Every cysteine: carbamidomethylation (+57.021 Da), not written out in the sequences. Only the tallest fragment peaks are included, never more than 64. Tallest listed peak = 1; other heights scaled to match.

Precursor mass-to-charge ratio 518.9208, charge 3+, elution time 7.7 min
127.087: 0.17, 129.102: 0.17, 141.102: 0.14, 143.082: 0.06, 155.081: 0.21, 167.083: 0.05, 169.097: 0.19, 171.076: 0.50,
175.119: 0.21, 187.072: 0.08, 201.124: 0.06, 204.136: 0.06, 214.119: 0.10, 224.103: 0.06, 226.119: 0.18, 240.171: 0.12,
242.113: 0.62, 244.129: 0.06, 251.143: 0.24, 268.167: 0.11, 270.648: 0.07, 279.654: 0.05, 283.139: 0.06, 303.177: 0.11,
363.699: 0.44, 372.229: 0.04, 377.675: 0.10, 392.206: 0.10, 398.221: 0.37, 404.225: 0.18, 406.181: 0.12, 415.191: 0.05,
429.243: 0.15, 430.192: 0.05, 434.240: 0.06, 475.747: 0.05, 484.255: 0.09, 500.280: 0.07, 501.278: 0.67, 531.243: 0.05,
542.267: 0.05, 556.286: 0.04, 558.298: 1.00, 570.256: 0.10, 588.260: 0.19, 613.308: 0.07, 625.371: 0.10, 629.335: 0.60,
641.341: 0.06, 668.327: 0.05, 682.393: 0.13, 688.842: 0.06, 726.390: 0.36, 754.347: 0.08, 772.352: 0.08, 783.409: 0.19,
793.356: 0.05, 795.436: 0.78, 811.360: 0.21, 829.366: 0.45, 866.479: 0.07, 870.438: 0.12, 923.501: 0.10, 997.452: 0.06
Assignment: DKGETGPSGPAGPTGAR
Probability: 99%
Modified residues: none; Error: -1.8 ppm; Intensity explained: 69%; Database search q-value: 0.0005; Termini: one end was not made by the enzyme
Assignments:
127.087: 0.17 GP-CO internal, 129.102: 0.17 unknown, 141.102: 0.14 PA-CO internal, 143.082: 0.06 unknown, 155.081: 0.21 GP internal, 167.083: 0.05 unknown, 169.097: 0.19 PA internal, 171.076: 0.50 unknown,
175.119: 0.21 y1, 187.072: 0.08 GE internal, 201.124: 0.06 unknown, 204.136: 0.06 unknown, 214.119: 0.10 unknown, 224.103: 0.06 GPS-H2O internal, 226.119: 0.18 b2-H2O, 240.171: 0.12 unknown,
242.113: 0.62 GPS internal, 244.129: 0.06 b2, 251.143: 0.24 y5++, 268.167: 0.11 unknown, 270.648: 0.07 y6-H2O++, 279.654: 0.05 y6++, 283.139: 0.06 b3-H2O, 303.177: 0.11 y3,
363.699: 0.44 y8++, 372.229: 0.04 unknown, 377.675: 0.10 b8-H2O++, 392.206: 0.10 y9++, 398.221: 0.37 unknown, 404.225: 0.18 y4, 406.181: 0.12 b9-H2O++, 415.191: 0.05 b9++,
429.243: 0.15 unknown, 430.192: 0.05 b4, 434.240: 0.06 unknown, 475.747: 0.05 unknown, 484.255: 0.09 y11++, 500.280: 0.07 unknown, 501.278: 0.67 y5, 531.243: 0.05 b5,
542.267: 0.05 unknown, 556.286: 0.04 unknown, 558.298: 1.00 y6, 570.256: 0.10 b6-H2O, 588.260: 0.19 b6, 613.308: 0.07 unknown, 625.371: 0.10 unknown, 629.335: 0.60 y7,
641.341: 0.06 unknown, 668.327: 0.05 unknown, 682.393: 0.13 unknown, 688.842: 0.06 unknown, 726.390: 0.36 y8, 754.347: 0.08 b8-H2O, 772.352: 0.08 b8, 783.409: 0.19 y9,
793.356: 0.05 unknown, 795.436: 0.78 unknown, 811.360: 0.21 b9-H2O, 829.366: 0.45 b9, 866.479: 0.07 unknown, 870.438: 0.12 y10, 923.501: 0.10 unknown, 997.452: 0.06 b11

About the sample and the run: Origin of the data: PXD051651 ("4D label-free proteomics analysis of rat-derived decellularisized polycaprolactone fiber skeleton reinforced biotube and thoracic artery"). The biological source of the sample is Rattus norvegicus. Sample details: material: decellularized polycaprolactone fiber reinforced biotube. Enzyme used for proteolysis: trypsin. Tandem mass spectra were obtained on Orbitrap Fusion by means of HCD fragmentation.